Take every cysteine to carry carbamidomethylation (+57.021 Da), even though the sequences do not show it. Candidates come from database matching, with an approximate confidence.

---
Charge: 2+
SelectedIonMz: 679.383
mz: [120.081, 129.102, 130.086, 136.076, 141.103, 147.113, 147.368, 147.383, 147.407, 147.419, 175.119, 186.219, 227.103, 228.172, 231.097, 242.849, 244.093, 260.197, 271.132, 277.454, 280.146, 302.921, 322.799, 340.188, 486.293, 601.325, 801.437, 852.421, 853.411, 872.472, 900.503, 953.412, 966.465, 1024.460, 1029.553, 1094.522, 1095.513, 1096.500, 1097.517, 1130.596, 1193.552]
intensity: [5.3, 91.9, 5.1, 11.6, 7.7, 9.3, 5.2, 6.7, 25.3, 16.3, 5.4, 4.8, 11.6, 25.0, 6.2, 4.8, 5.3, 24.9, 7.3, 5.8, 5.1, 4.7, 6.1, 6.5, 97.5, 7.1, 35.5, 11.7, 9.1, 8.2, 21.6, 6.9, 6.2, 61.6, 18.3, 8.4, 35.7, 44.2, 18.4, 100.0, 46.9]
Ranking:
1. VKTEVTVDPEIK (confidence 0.99)
Mods: none
Bonds covered: 8 of 11
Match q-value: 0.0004
From protein: Elongator complex protein 1 (LOC113503364, A0A7E5WLQ1)
Taxon: Trichoplusia ni
Neutral mass: 1356.751 Da
Order taken from the database: V1-K2, T6-V7, P9-E10
Marked peaks: {"y1-H2O": 129.10, "y1-NH3": 130.09, "y1": 147.11, "int(PE)": 227.10, "b2": 228.17, "int(TE)": 231.10, "y2": 260.20, "int(PEI)": 340.19, "y4": 486.29, "y5": 601.33, "y7": 801.44, "b8": 872.47, "y8": 900.50, "y9": 1029.55, "y10": 1130.60}

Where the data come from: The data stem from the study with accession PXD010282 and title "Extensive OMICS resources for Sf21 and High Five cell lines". The study's record names Spodoptera frugiperda and Trichoplusia ni. Recorded for this sample: strain: High Five; material: cells; extract: tryptic peptides, high pH reversed-phase prefractionated; method: MaxQuant Andromeda peak list, HCD FTMS. Proteins were subjected to digestion with trypsin. Multiply charged fragments may be listed at their singly charged m/z, since the data were charge-deconvoluted.